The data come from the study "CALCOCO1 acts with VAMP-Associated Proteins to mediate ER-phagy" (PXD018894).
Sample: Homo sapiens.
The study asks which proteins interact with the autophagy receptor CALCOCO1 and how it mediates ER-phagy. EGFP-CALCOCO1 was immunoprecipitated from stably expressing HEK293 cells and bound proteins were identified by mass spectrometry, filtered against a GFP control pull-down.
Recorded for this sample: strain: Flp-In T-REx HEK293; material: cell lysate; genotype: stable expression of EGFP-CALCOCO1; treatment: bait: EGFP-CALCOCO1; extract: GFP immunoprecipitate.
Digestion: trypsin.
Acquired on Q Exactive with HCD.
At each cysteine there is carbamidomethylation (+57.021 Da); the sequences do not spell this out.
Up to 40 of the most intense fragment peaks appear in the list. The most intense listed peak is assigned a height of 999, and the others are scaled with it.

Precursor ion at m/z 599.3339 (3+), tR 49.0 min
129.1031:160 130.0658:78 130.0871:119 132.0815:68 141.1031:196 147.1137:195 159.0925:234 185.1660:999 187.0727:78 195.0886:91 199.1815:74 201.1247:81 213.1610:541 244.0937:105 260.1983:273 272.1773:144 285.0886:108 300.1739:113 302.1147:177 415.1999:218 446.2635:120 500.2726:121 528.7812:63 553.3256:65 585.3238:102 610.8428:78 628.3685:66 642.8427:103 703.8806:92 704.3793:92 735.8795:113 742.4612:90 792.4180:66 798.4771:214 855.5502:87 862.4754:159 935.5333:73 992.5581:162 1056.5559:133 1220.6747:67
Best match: VLLWDIGHGLM[+15.9949]VGELK
P(correct): 99%
PTMs: oxidation on M11 | Chemical formula: C83H134N20O22S | Calculated mass: 1794.9702 Da | Precursor error: +5.4 ppm | Share of listed intensity explained: 86% | Bonds covered: 11 of 15 | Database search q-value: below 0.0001 | Protein: Transcription initiation factor TFIID subunit 5 (TAF5, Q15542) | Position in protein: 693-708 | Species: Homo sapiens | Observed mass: 1794.980 Da | Residues whose order the peaks leave open: V1-L2, G9-V12
Labelled peaks:
129.1031 y1-18
130.0871 y1-17
147.1137 y1
159.0925 immonium W
185.1660 a2
187.0727 internal GE
195.0886 internal GH
213.1610 b2
260.1983 y2
272.1773 internal LW-28
300.1739 internal LW
302.1147 internal WD
415.1999 internal LWD
446.2635 y4
500.2726 y9^2
528.7812 y10^2
553.3256 y11-64^2
585.3238 y11^2
610.8428 y12-64^2
628.3685 y6-64
642.8427 y12^2
703.8806 y13-64^2
704.3793 b13^2
735.8795 y13^2
792.4180 y14^2
798.4771 y8-64
862.4754 y8
935.5333 y9-64
992.5581 y10-64
1056.5559 y10
1220.6747 y12-64